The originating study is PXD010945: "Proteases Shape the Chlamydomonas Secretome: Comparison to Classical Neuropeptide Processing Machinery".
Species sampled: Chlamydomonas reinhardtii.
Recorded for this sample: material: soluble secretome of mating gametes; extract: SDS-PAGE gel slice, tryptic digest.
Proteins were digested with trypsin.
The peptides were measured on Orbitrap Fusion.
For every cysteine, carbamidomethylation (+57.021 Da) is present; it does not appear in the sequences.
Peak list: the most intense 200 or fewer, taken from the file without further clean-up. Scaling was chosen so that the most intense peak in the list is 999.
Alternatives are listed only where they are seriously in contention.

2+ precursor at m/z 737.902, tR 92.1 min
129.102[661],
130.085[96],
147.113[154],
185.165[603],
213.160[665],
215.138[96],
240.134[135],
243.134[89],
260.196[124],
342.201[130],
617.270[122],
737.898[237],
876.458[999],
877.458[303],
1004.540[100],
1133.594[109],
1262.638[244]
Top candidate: VLEEKPGFWELK
Confidence: confident
Competing matches: n/a
Modifications: none
Calculated mass: 1473.7868 Da
Backbone bonds with an ion: 5 of 11
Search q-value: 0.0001
Source protein: Peptidase M16C associated domain-containing protein (CHLRE_01g020918v5, A0A2K3E651)
Location: 1074-1085
Organism: Chlamydomonas reinhardtii
Observed mass: 1473.789 Da
Matched peaks:
- y(7), 876.458
- b(2), 213.160
- y(1)-H2O, 129.102
- a(2), 185.165
- y(7) iso1, 877.458
- y(10), 1262.638
- prec²⁺, 737.898
- y(1), 147.113
- b(3), 342.201
- y(2), 260.196
- int PGFWE, 617.270
- y(9), 1133.594
- int LE-CO, 215.138
- y(1)-NH3, 130.085
- int LE, 243.134